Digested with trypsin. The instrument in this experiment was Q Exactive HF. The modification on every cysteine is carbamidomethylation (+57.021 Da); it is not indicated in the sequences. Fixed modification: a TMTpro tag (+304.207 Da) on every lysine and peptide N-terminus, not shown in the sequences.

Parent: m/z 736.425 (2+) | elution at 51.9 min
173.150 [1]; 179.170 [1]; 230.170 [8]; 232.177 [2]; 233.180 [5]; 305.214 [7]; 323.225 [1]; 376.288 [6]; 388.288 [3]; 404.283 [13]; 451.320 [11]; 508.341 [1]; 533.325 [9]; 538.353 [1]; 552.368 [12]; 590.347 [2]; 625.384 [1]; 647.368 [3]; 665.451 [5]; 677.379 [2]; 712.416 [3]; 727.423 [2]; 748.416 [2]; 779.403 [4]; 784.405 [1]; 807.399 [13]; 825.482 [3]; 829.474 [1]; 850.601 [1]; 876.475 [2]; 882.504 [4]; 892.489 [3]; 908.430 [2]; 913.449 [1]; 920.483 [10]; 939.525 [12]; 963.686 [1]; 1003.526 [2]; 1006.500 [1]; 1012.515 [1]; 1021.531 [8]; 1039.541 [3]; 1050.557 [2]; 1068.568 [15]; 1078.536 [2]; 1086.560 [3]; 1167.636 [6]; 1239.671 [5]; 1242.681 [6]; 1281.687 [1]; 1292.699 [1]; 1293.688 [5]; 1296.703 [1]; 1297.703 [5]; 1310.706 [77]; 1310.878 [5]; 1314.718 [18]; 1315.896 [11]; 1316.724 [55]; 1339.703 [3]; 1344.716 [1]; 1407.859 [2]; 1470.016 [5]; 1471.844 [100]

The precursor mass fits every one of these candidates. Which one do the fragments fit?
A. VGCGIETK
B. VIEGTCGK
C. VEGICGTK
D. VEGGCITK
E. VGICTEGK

(D)
How many b and y ions match? 6 for A, 5 for B, 10 for C, 14 for D and 5 for E.

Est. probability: 99%
Assignments:
  1471.844 precursor
  1068.568 y7
  404.283 b1
  807.399 b5
  939.525 y6
  552.368 y2
  451.320 y1
  920.483 b6
  533.325 b2
  1021.531 b7
  305.214 whole tag
  376.288 a1
  665.451 y3
  779.403 a5
  882.504 y5
  825.482 y4
  892.489 a6
  647.368 b4
  1050.557 y7-H2O
  590.347 b3
  1003.526 b7-H2O
  727.423 precursor-H2O++